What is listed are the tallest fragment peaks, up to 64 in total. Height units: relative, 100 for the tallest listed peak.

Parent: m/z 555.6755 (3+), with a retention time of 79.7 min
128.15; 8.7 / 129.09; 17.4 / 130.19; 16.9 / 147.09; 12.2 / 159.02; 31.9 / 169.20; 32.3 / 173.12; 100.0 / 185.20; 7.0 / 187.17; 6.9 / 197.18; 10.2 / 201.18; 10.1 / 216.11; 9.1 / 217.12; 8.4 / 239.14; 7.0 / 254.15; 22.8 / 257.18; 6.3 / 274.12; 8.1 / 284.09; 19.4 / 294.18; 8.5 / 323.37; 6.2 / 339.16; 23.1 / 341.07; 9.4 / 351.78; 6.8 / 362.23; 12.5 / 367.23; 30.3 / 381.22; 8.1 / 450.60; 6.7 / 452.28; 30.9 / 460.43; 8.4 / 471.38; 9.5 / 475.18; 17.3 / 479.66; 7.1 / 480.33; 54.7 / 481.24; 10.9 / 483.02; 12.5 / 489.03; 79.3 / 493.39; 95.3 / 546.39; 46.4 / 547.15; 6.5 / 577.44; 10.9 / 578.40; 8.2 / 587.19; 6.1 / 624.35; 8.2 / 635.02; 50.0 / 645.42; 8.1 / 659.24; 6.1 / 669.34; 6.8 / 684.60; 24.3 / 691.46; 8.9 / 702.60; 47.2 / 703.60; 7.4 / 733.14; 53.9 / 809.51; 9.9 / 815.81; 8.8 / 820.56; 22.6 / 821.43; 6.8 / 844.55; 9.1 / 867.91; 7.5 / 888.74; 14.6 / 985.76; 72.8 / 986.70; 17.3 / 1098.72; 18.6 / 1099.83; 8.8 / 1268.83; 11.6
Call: SIPVGLLPWGVAISKK
Match confidence: 0.99
Intensity explained: 64%
Cleavages seen: 11 of 15
Measured neutral mass: 1664.005 Da
Residues the ladder does not order: S1-I2, P3-V4, G5-L6, S14-K15
Assigned peaks: a2 at 173.12 | y9++ at 493.39 | y14+++ at 489.03 | y9 at 985.76 | y14++ at 733.14 | y12++ at 635.02 | y7 at 702.60 | y5 at 546.39 | W immonium at 159.02 | y10+++ at 367.23 | y13++ or y7-H2O at 684.60 | y10 at 1098.72 | y1-H2O at 129.09 | y4 at 475.18 | y9 isotope at 986.70 | y8 at 888.74 | y3 at 362.23 | y1 at 147.09 | y12 at 1268.83 | b2 at 201.18 | y10 isotope at 1099.83 | y6 at 645.42 | y5++ at 274.12 | y7 isotope at 703.60 | y7++ at 351.78 | y2-H2O at 257.18 | b12-H2O++ at 587.19

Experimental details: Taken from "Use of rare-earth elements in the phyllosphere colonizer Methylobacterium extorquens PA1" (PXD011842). The sample analysed here came from Methylorubrum extorquens PA1. Experimental condition: strain: PA1; material: bacterial cells. enzyme=trypsin. Instrument: Orbitrap Fusion, HCD. Fragment m/z values are accurate only to about 0.5.